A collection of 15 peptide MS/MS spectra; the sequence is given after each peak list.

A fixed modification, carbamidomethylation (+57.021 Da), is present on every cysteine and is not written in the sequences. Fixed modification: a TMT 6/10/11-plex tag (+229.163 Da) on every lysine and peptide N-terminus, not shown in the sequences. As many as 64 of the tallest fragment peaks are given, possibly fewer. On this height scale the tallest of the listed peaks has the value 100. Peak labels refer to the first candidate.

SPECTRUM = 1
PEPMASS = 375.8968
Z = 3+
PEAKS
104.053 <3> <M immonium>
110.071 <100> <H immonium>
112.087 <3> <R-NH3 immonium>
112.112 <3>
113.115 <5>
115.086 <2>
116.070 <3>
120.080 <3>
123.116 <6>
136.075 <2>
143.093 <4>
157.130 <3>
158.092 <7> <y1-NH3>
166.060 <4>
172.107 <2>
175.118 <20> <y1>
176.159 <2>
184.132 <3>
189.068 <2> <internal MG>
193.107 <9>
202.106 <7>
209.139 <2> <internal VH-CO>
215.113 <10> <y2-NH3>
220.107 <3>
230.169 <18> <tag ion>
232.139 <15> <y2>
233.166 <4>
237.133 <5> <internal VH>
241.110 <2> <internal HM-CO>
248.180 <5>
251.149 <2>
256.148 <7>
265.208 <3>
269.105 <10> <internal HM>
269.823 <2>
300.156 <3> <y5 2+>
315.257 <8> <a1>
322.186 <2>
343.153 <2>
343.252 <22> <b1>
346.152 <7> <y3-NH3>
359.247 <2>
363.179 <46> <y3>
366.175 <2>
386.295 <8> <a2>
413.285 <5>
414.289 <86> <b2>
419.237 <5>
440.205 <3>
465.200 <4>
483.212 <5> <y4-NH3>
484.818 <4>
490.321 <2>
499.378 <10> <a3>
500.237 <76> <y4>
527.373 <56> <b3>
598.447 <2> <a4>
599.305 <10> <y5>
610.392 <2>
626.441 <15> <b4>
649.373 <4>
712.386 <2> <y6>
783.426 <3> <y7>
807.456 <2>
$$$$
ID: LAIVHMGR
Confidence in the match: 99%
Mods: only the fixed ones; Calculated mass: 1124.6691 Da; Precursor error: -0.5 ppm; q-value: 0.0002

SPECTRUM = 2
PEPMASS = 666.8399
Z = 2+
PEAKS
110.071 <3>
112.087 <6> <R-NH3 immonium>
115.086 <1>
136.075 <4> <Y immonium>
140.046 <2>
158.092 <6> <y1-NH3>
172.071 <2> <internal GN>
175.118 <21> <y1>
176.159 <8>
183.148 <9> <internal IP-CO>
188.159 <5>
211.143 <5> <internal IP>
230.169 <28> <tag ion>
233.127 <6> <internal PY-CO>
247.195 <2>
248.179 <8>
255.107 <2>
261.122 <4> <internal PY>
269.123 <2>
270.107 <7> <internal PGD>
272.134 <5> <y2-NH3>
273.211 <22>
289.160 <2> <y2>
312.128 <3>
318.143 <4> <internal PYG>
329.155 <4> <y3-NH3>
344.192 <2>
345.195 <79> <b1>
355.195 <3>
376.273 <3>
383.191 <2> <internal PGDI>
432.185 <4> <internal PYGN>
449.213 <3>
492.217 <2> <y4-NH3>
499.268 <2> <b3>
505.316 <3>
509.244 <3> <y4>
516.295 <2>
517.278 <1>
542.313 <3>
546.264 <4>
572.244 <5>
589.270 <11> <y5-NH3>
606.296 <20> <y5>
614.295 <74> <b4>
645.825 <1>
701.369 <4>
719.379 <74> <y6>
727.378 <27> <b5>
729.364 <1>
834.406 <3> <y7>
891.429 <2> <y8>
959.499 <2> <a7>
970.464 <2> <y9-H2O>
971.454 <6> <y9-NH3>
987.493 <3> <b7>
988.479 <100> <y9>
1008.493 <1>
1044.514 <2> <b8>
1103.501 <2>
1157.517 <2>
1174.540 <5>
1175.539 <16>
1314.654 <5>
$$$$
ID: DPGDIPYGNR
Confidence in the match: 99%
Mods: only the fixed ones; Calculated mass: 1331.6673 Da; Precursor error: -1.5 ppm; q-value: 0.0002

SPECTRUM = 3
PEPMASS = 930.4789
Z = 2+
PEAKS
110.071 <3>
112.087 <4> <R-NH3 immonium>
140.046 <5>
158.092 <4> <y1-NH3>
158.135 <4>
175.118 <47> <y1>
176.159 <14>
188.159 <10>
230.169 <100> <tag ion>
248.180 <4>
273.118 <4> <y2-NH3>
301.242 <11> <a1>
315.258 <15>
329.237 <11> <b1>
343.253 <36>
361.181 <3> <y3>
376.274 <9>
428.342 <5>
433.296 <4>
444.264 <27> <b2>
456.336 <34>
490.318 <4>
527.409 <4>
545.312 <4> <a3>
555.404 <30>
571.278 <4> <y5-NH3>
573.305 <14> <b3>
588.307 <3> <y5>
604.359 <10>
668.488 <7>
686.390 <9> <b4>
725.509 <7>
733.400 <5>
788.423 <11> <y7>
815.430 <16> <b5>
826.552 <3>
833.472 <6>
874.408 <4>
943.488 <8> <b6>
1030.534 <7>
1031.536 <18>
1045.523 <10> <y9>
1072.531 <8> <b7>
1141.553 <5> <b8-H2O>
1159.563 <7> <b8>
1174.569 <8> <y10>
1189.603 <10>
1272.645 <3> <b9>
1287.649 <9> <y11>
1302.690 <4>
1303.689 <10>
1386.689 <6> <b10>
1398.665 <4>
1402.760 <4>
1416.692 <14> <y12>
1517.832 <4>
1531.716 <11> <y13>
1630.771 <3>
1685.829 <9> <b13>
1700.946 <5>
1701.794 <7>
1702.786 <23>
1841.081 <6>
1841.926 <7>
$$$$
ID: VDELEQESLNLADR
Confidence in the match: 99%
Mods: only the fixed ones; Calculated mass: 1858.9475 Da; Precursor error: -2.3 ppm; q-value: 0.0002

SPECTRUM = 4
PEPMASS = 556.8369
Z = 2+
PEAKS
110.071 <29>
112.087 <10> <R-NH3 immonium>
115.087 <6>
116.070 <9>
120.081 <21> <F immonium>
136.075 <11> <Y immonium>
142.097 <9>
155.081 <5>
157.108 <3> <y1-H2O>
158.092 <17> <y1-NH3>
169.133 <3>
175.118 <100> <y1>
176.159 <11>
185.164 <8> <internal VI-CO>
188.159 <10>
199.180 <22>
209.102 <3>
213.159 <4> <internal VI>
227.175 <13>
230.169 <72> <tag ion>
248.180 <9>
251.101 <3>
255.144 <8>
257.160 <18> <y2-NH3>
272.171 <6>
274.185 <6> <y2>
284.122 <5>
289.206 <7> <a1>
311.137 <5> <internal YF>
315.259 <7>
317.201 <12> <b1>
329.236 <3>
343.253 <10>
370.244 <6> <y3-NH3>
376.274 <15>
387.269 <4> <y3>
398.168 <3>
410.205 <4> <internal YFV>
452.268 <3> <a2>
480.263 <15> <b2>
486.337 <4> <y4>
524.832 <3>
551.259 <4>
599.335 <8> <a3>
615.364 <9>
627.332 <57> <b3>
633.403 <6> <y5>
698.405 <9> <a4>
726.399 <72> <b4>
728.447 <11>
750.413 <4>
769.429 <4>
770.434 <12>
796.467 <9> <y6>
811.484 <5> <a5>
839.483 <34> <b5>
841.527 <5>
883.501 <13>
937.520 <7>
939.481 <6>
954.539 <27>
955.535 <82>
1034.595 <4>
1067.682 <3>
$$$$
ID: SYFVIVR
Confidence in the match: 99%
Mods: only the fixed ones; Calculated mass: 1111.6593 Da; Precursor error: -0.0 ppm; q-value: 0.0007

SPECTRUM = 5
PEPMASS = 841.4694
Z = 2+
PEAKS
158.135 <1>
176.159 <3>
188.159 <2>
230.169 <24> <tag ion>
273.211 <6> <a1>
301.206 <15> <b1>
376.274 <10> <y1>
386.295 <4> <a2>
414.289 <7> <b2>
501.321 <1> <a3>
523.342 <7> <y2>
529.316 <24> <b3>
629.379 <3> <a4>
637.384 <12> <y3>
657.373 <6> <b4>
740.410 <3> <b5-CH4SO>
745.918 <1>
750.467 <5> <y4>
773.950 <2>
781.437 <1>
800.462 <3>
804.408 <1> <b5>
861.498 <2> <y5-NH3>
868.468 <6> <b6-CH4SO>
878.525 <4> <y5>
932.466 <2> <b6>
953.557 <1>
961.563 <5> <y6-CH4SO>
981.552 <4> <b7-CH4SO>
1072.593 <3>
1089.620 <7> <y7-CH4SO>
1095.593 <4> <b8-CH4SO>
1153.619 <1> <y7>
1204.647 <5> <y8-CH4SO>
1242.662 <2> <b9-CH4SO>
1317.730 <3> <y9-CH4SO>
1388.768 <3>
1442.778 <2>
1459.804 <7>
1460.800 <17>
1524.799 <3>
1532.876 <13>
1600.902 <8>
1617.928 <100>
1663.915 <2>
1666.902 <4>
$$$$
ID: AIDQM(+15.99)QINFK
Confidence in the match: 99%
Mods: oxidation on M5; Calculated mass: 1680.9275 Da; Precursor error: -1.9 ppm; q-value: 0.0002

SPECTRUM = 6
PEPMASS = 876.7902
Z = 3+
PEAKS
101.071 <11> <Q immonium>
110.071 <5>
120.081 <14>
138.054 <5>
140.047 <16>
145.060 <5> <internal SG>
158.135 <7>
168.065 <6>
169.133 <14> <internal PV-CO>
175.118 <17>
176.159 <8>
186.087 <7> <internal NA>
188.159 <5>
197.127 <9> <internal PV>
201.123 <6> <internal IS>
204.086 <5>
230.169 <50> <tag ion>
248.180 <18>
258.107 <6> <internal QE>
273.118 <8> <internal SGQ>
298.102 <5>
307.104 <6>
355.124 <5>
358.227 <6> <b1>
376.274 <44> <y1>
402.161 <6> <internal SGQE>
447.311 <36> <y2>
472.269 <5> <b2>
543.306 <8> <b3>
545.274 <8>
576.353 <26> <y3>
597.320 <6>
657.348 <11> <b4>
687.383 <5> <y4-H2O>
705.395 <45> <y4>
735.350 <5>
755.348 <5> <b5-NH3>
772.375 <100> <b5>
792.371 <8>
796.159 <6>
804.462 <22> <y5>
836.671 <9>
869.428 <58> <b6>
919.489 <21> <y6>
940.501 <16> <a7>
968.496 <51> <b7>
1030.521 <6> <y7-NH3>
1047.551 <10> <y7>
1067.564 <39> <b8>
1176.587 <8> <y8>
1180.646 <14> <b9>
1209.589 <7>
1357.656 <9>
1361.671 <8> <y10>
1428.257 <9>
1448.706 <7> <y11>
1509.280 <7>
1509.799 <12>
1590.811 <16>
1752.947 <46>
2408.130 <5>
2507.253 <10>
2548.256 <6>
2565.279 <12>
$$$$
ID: QNANDPVVISGQEQDVEEAK
Confidence in the match: 99%
Mods: only the fixed ones; Calculated mass: 2627.3444 Da; Precursor error: +1.6 ppm; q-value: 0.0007

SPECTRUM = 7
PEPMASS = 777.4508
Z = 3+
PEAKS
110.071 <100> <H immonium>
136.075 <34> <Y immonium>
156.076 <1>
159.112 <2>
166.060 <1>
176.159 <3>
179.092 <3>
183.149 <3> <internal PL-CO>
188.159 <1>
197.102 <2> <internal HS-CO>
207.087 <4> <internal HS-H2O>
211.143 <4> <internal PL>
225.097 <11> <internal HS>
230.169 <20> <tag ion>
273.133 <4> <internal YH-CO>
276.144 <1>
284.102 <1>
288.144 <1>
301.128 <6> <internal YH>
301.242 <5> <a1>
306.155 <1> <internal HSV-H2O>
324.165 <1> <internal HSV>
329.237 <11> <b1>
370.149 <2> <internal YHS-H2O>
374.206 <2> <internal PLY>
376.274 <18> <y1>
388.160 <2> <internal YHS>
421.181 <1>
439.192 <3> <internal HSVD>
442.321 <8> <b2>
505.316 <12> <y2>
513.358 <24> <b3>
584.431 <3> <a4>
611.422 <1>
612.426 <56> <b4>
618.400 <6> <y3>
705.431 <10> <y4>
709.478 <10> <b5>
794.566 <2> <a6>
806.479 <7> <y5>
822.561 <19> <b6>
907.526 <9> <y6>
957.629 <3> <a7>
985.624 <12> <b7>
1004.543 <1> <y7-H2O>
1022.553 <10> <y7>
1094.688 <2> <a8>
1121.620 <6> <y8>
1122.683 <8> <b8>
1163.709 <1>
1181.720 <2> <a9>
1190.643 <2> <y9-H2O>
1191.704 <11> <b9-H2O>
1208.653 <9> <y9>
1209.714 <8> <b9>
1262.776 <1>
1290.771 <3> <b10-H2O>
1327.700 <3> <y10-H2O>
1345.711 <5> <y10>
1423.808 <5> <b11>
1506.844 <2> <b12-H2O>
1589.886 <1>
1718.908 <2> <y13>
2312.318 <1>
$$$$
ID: VIAVPLYHSVDTTSLEK
Confidence in the match: 99%
Mods: only the fixed ones; Calculated mass: 2329.3299 Da; Precursor error: +0.3 ppm; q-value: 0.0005

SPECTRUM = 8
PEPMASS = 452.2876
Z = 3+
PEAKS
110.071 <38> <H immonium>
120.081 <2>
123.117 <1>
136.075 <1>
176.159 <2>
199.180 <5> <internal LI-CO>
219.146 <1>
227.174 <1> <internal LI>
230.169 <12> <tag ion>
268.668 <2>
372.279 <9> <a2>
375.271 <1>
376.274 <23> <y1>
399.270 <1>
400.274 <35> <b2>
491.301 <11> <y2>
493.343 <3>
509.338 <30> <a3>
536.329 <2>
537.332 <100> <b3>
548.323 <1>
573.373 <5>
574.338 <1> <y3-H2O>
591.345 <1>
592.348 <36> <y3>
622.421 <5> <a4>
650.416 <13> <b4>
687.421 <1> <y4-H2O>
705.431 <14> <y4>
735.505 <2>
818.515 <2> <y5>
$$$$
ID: GIHLITDK
Confidence in the match: 99%
Mods: only the fixed ones; Calculated mass: 1353.8386 Da; Precursor error: +1.8 ppm; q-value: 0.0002

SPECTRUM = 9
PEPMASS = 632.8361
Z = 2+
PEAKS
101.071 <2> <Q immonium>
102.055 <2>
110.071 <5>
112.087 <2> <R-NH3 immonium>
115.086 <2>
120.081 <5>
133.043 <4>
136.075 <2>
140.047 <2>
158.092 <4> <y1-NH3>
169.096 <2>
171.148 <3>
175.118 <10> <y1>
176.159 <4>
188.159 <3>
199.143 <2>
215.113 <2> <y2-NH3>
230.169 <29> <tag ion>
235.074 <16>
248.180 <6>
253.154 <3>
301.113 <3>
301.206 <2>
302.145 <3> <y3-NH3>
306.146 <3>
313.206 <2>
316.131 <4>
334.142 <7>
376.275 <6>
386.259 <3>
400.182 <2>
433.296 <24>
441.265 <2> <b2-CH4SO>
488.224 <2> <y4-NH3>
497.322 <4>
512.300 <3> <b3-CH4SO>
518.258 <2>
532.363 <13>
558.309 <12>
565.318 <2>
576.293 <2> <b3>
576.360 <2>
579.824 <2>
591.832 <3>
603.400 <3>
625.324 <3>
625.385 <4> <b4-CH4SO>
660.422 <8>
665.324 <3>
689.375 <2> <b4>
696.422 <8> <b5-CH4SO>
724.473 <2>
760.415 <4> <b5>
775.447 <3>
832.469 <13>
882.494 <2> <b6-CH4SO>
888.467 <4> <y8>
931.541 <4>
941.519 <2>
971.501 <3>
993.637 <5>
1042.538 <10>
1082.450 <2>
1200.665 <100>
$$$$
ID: M(+15.99)QALAWSGR
Confidence in the match: 90%
Mods: oxidation on M1; Calculated mass: 1263.6597 Da; Precursor error: -1.6 ppm; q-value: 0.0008

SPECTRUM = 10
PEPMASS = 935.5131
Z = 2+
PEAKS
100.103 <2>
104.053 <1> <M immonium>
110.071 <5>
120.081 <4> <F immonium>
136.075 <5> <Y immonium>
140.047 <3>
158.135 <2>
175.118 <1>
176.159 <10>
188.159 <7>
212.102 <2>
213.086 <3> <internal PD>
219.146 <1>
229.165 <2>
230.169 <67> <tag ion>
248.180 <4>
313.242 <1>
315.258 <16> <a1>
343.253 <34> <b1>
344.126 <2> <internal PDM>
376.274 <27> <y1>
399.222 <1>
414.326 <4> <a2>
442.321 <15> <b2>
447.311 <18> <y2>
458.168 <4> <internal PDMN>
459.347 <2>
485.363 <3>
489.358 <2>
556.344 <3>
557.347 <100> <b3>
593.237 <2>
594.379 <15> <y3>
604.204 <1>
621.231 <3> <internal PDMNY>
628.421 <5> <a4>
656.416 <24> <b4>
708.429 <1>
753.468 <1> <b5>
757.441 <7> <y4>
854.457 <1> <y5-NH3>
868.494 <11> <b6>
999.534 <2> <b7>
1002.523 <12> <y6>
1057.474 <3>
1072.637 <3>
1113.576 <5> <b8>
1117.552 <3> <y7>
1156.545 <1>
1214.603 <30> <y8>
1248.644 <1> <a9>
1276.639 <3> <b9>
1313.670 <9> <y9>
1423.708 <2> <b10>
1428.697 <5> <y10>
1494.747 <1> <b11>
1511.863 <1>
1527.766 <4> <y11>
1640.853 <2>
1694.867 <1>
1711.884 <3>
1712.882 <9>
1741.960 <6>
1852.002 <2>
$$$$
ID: LVDVPDMNYFAK
Confidence in the match: 99%
Mods: only the fixed ones; Calculated mass: 1869.0112 Da; Precursor error: +0.2 ppm; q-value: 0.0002

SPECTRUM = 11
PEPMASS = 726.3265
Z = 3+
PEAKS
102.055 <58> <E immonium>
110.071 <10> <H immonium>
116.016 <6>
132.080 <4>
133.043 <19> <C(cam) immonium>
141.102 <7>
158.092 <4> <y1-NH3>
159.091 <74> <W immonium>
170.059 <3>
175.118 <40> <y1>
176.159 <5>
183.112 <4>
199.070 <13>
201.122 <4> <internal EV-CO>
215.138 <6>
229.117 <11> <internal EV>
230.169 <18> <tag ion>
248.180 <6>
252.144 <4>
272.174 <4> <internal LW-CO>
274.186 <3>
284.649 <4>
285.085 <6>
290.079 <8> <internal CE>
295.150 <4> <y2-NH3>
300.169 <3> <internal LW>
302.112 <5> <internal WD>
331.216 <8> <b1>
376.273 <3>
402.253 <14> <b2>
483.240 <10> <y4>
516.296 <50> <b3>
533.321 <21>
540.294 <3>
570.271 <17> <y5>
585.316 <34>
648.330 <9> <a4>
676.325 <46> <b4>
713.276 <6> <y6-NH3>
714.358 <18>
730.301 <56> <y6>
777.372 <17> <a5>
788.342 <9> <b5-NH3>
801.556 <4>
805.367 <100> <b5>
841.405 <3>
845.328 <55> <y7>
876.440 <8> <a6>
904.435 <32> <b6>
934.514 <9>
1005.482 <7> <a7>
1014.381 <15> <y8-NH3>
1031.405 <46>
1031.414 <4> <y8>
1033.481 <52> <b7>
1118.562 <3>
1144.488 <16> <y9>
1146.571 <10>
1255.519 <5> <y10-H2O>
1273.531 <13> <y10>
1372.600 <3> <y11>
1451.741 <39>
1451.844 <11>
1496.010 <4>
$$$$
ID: TANCEVELWDCSGNHR
Confidence in the match: 99%
Mods: only the fixed ones; Calculated mass: 2175.9629 Da; Precursor error: -2.4 ppm; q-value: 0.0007

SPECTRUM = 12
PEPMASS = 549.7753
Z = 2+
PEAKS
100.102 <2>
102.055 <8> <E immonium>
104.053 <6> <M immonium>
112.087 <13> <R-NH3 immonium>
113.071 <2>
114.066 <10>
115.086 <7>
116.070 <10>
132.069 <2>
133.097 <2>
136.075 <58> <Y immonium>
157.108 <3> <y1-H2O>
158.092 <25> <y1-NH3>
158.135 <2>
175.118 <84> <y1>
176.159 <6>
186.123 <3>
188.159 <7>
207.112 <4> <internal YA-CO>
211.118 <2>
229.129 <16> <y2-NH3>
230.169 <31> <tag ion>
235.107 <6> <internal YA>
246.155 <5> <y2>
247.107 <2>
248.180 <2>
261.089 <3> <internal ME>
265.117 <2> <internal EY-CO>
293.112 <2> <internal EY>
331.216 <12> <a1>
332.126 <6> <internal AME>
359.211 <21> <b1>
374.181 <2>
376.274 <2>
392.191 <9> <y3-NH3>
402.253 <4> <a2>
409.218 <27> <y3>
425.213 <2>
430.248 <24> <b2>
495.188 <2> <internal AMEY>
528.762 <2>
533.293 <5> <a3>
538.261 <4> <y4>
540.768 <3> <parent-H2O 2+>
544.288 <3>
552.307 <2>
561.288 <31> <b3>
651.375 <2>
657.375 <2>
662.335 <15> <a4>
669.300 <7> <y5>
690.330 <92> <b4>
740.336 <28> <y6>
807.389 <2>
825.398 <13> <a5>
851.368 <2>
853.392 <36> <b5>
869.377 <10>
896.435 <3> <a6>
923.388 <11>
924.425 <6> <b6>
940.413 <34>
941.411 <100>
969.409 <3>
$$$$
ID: EAMEYAR
Confidence in the match: 99%
Mods: only the fixed ones; Calculated mass: 1097.5378 Da; Precursor error: -1.6 ppm; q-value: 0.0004

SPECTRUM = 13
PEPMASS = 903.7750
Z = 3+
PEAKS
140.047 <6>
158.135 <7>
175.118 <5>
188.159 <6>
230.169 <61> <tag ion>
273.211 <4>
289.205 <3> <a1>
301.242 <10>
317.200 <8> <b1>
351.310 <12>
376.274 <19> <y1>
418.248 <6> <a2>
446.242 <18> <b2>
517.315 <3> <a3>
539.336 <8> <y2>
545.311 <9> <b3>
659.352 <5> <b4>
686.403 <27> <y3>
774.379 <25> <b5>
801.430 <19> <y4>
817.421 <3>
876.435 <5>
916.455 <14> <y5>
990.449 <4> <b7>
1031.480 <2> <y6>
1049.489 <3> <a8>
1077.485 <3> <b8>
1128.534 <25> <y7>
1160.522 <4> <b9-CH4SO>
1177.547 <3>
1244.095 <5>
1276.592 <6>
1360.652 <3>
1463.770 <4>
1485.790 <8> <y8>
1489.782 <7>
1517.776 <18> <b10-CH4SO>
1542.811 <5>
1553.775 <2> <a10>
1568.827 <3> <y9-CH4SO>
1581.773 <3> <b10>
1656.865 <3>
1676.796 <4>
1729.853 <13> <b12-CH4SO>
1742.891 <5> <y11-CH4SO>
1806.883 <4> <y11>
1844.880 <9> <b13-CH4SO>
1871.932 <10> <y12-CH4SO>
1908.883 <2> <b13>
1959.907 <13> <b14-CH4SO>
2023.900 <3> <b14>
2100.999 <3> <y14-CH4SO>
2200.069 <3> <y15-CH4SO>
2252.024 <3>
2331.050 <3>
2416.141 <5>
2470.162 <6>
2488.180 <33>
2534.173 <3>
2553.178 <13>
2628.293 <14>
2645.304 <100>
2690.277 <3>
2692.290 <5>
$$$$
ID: SEVNDESSM(+15.99)KPDDDFYK
Confidence in the match: 99%
Mods: oxidation on M9; Calculated mass: 2708.3096 Da; Precursor error: -2.4 ppm; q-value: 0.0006

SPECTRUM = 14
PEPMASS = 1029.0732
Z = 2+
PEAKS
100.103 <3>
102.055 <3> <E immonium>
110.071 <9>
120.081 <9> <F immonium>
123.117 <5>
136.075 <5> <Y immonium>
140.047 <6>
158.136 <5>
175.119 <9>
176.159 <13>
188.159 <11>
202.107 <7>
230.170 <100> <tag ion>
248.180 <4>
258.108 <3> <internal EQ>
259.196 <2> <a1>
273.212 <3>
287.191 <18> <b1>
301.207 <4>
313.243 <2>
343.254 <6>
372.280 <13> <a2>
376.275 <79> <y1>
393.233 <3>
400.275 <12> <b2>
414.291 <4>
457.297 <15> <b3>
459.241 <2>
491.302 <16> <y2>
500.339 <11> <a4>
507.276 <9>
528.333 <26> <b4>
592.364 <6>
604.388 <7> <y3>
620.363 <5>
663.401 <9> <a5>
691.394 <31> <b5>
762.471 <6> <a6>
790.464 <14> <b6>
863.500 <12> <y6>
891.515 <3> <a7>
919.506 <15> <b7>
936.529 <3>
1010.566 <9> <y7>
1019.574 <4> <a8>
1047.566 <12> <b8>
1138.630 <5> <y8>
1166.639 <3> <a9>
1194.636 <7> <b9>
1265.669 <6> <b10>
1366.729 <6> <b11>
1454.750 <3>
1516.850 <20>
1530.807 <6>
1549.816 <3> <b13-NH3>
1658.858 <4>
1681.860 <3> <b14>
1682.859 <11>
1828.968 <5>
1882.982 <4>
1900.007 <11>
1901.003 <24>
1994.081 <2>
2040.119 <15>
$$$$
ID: GLGAYVEQFATSLDK
Confidence in the match: 99%
Mods: only the fixed ones; Calculated mass: 2056.1247 Da; Precursor error: +3.5 ppm; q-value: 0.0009

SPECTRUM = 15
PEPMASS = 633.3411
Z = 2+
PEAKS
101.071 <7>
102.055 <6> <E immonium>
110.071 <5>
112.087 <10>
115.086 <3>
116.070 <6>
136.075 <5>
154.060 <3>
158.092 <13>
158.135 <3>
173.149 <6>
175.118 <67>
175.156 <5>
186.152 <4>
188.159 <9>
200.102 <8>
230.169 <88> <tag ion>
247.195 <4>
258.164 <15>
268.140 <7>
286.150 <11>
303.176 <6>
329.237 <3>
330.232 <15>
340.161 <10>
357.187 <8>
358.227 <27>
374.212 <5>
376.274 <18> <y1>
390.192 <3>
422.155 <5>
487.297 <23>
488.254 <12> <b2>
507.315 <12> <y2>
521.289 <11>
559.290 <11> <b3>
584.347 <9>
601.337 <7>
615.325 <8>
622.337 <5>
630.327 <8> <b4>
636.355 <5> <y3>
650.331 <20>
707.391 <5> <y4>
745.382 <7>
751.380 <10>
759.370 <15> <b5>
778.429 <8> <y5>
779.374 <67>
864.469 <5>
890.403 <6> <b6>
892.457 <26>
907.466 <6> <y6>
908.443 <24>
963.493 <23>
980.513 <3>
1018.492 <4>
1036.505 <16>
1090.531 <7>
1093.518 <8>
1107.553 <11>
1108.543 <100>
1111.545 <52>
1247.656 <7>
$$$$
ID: EEAAEMK
Confidence in the match: 90%
Mods: only the fixed ones; Calculated mass: 1264.6739 Da; Precursor error: -4.9 ppm; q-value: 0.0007

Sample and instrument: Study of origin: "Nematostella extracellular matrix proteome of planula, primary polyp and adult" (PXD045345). The sample was taken from Nematostella vectensis. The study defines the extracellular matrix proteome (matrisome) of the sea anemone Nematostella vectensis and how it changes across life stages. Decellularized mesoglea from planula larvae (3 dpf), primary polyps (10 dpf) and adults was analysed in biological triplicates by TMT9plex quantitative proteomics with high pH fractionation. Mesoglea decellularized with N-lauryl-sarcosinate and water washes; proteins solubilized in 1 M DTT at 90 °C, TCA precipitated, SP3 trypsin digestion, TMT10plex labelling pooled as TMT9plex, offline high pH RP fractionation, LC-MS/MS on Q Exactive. enzyme=trypsin. Instrument for these spectra: Q Exactive.